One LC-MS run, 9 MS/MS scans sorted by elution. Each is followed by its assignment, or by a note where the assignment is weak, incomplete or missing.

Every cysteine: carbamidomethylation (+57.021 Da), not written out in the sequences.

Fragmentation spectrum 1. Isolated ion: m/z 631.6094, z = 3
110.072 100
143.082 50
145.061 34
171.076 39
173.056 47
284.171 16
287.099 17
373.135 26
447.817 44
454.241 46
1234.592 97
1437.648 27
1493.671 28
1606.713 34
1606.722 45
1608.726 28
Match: DGNP[Oxidation]GSDGPP[Oxidation]GRDGQP[Oxidation]GHK
P(correct): 35%
Identified fragments: Imm-H (110.07), int(P[Oxidation]G-CO) (143.08), a2 (145.06), int(P[Oxidation]G) (171.08), b2 (173.06), y2 (284.17), b3 (287.10), int(P[Oxidation]GSD) (373.14), y4 (454.24), y12 (1234.59), y15 (1493.67), y16 (1606.72)

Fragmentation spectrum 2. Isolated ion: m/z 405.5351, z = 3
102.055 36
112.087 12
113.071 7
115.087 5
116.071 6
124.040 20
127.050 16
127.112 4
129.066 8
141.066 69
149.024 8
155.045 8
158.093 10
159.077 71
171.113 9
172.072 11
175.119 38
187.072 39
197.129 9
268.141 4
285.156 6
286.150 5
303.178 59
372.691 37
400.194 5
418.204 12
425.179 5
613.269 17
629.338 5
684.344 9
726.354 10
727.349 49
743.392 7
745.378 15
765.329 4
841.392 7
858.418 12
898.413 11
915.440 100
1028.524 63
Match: GEIGNP[Oxidation]GRDGAR
P(correct): 70%
Identified fragments: Imm-E (102.06), Imm-R-NH3 (112.09), int(GA) (129.07), y1-NH3 (158.09), a2 (159.08), int(IG) (171.11), int(GN) (172.07), y1 (175.12), b2 (187.07), int(IGN) (285.16), y3-NH3 (286.15), y3 (303.18), y7²⁺ (372.69), y4-H2O (400.19), y4 (418.20), y7-NH3 (727.35), y8-NH3 (841.39), y8 (858.42), y9-NH3 (898.41), y9 (915.44), y10 (1028.52)

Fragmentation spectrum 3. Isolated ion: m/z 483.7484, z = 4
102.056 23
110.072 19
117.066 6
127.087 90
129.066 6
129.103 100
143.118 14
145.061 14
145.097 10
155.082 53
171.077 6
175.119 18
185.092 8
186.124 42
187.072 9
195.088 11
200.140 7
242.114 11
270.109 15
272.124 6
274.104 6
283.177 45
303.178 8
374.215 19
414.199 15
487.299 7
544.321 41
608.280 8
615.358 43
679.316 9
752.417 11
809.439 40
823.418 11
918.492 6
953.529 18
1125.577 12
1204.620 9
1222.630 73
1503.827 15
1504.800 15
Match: unknown

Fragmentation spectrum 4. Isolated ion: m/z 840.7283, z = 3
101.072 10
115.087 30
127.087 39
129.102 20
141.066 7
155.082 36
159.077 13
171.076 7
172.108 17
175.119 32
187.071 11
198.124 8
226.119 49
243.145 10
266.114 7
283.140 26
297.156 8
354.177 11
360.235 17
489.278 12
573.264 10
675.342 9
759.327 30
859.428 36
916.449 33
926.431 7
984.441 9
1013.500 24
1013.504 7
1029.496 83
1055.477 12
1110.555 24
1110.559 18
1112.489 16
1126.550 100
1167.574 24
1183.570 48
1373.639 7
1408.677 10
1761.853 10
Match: GESGNKGEPGAAGPQGPP[Oxidation]GPSGEEGKR
P(correct): 65%
Identified fragments: Imm-Q (101.07), int(PG-CO) (127.09), int(PG) (155.08), a2 (159.08), int(P[Oxidation]G) (171.08), y3-NH3²⁺ (172.11), y1 (175.12), b2 (187.07), int(PQ-CO) (198.12), int(PQ) (226.12), int(NK) (243.15), int(GPQ) (283.14), int(PGAA) (297.16), int(AGPQ) (354.18), y3 (360.24), y4 (489.28), b6 (573.26), y6 (675.34), b8 (759.33), y8 (859.43), y9 (916.45), b11 (984.44), y10 (1029.50), b12 (1055.48), b13 (1112.49), y11 (1126.55), y12 (1183.57), y14 (1408.68), y19 (1761.85)

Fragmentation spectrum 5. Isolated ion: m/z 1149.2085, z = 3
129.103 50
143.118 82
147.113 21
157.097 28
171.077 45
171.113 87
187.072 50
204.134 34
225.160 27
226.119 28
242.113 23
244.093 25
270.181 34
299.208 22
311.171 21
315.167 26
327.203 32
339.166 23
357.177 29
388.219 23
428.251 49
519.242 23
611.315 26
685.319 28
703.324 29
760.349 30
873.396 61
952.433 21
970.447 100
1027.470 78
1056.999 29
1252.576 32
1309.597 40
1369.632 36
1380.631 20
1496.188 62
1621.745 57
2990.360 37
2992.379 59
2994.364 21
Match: not identified

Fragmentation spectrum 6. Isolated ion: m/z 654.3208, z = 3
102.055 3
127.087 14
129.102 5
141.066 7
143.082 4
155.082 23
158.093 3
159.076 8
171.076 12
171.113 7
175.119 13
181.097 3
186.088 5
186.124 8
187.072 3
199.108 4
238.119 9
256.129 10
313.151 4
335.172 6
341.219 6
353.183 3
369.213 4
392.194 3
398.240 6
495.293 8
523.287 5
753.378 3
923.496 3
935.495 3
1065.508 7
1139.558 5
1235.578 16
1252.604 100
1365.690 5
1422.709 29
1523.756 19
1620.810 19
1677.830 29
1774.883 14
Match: GEPGPTGLP[Oxidation]GPP[Oxidation]GERGGP[Oxidation]GAR
P(correct): 35%
Identified fragments: Imm-E (102.06), int(PG-CO) (127.09), int(P[Oxidation]G-CO) (143.08), int(PG) (155.08), y1-NH3 (158.09), a2 (159.08), int(P[Oxidation]G) (171.08), int(GL) (171.11), y1 (175.12), int(PT-H2O) (181.10), b2 (187.07), int(PT) (199.11), a3 (256.13), int(GPTG) (313.15), y7-NH3²⁺ (335.17), int(PGPT) (353.18), int(PTGL) (369.21), int(PGPTGL) (523.29), y16-H2O²⁺ (753.38), y11-NH3 (1065.51), y12 (1139.56), y13-NH3 (1235.58), y13 (1252.60), y14 (1365.69), y15 (1422.71), y16 (1523.76), y17 (1620.81), y18 (1677.83), y19 (1774.88)

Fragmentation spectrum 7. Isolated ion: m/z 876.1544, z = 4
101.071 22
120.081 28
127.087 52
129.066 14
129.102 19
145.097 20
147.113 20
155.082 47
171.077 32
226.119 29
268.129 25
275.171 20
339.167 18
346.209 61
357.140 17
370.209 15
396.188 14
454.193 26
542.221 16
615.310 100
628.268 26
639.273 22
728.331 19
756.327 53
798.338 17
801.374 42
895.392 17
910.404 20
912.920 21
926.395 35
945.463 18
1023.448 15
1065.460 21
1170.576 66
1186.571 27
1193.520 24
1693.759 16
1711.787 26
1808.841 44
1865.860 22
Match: not identified

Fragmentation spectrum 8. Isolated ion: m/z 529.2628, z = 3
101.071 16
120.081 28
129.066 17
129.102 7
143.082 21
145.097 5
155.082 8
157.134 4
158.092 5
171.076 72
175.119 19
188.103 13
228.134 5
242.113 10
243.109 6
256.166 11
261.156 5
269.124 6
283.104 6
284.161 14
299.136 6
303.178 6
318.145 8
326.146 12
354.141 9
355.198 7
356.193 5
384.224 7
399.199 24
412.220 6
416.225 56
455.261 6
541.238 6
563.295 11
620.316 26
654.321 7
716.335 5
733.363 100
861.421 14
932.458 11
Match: GANGAP[Oxidation]GIAGAP[Oxidation]GFP[Oxidation]GAR
P(correct): 70%
Identified fragments: a2 (101.07), Imm-F (120.08), b2 (129.07), int(P[Oxidation]G-CO) (143.08), y1-NH3 (158.09), int(P[Oxidation]G) (171.08), y1 (175.12), int(GAP[Oxidation]) (242.11), b3 (243.11), b4-NH3 (283.10), int(P[Oxidation]GI) (284.16), int(GAP[Oxidation]G) (299.14), y3 (303.18), int(P[Oxidation]GF) (318.15), b5-NH3 (354.14), int(AP[Oxidation]GI) (355.20), y4-NH3 (399.20), int(P[Oxidation]GIAG) (412.22), y4 (416.23), b7 (541.24), y5 (563.30), y6 (620.32), b8 (654.32), y7-NH3 (716.34), y7 (733.36), y9 (861.42), y10 (932.46)

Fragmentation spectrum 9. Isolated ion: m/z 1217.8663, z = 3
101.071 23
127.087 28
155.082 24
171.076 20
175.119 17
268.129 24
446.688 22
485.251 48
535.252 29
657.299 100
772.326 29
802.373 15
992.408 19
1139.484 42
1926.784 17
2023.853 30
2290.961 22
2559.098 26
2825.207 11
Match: unknown

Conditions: The sample material stems from Equus caballus. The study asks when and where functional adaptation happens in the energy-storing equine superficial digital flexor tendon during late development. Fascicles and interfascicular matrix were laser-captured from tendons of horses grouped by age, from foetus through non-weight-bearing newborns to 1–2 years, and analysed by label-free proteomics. Experimental condition: material: superficial digital flexor tendon fascicles; time: 0-1 month. enzyme=trypsin. Spectra were acquired on Q Exactive.